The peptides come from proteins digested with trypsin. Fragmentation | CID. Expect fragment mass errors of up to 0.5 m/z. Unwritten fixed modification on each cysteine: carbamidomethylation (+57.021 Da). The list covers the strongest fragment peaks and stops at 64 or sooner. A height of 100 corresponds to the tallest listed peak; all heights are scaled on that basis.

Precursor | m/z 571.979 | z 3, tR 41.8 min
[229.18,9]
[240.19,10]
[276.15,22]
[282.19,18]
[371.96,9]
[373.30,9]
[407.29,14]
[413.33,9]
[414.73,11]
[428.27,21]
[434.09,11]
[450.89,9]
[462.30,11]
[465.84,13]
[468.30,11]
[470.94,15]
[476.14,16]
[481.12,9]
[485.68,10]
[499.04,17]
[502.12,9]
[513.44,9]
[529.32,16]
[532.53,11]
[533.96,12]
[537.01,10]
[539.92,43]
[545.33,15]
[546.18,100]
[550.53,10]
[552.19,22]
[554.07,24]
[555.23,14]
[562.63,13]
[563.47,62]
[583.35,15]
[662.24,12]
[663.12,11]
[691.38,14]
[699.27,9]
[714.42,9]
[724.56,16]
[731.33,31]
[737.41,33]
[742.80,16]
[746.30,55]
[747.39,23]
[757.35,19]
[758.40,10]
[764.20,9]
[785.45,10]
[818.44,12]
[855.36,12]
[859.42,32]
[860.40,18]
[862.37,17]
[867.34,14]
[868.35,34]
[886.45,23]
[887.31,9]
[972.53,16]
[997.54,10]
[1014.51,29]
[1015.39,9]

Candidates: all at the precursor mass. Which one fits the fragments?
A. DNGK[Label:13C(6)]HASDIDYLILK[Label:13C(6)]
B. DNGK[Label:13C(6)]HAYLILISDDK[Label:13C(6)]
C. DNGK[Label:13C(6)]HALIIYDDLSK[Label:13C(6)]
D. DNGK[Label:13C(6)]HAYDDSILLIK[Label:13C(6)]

Which one? C, DNGK[Label:13C(6)]HALIIYDDLSK[Label:13C(6)]. How many b and y ions does each candidate match? 3 for A, 3 for B, 13 for C and 4 for D.

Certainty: 99%
Labelled peaks: 240.19 = y2+, 371.96 = b7++, 428.27 = b8++, 468.30 = y4+, 583.35 = y5+, 714.42 = y12++, 746.30 = y6+, 747.39 = y6+ 13C, 855.36 = b8+, 859.42 = y7+, 860.40 = y7+ 13C, 972.53 = y8+